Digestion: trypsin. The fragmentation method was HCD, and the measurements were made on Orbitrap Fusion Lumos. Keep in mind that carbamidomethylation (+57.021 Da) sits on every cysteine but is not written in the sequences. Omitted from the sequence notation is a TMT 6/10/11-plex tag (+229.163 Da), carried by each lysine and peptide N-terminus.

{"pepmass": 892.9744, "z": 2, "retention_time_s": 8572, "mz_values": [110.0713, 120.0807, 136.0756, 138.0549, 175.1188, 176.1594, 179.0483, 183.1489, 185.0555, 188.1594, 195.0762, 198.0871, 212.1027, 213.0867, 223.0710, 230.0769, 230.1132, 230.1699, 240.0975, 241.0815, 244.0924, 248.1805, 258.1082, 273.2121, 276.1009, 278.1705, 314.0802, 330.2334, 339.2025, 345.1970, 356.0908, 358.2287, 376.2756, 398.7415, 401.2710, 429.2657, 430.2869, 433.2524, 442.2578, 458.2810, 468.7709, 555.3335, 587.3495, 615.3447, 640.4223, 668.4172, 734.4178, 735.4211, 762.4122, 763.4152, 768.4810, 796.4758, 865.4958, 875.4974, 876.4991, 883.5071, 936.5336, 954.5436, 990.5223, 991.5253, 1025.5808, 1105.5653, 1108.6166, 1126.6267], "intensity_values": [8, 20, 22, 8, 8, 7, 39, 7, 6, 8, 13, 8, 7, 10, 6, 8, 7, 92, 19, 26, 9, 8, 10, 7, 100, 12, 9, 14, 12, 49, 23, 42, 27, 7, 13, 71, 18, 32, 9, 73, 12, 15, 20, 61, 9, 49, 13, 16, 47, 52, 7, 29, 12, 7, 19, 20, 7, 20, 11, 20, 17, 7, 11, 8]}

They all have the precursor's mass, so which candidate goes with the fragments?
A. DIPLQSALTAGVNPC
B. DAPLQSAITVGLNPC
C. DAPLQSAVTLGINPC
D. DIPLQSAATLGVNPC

Answer: D
Matched b and y fragment ions: 9 for A, 5 for B, 3 for C and 11 for D.

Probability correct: 0.99
Peak assignments: 179.0483 y1 +C | 276.1009 y2 +P | 345.1970 b1 +D | 458.2810 b2 +I | 555.3335 b3 +P | 668.4172 b4 +L | 796.4758 b5 +Q | 883.5071 b6 +S | 954.5436 b7 +A | 1025.5808 b8 +A | 1126.6267 b9 +T | 865.4958 b6-H2O | 936.5336 b7-H2O | 1108.6166 b9-H2O | 430.2869 a2 | 640.4223 a4 | 768.4810 a5 | 212.1027 int SAA-H2O | 230.1132 int SAA | 339.2025 int PLQ | 230.1699 intact tag